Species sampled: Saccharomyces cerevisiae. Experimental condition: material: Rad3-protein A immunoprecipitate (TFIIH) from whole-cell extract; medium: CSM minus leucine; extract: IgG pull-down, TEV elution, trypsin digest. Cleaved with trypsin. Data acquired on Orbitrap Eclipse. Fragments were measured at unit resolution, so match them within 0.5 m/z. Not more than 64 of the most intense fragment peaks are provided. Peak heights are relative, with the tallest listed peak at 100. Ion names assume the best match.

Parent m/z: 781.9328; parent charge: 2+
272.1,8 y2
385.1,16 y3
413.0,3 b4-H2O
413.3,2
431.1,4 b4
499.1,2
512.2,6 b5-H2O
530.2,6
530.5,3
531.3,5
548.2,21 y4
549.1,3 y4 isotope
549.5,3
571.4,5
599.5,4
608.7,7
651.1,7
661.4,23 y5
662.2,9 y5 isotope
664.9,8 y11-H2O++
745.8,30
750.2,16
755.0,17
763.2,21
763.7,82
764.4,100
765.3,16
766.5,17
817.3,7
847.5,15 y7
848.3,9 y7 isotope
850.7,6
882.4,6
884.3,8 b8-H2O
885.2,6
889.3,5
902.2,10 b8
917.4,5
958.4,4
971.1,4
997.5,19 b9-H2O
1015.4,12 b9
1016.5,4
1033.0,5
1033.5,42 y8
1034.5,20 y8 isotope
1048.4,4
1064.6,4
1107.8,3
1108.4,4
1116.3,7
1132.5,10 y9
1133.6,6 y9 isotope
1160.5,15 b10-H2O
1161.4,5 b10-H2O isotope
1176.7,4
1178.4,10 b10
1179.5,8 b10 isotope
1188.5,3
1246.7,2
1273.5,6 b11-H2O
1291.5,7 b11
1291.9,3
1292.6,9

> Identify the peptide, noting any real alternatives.
ESTLVWSVIYLPR
Reliability: 99%
Alternatives: nothing close

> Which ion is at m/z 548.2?
m/z 548.2 is labelled y4, which refers to the last 4 residues (YLPR), charge 1+.

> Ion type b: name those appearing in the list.
b4, b8, b9, b10 and b11.

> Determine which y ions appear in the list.
y2, y3, y4, y5, y7, y8 and y9.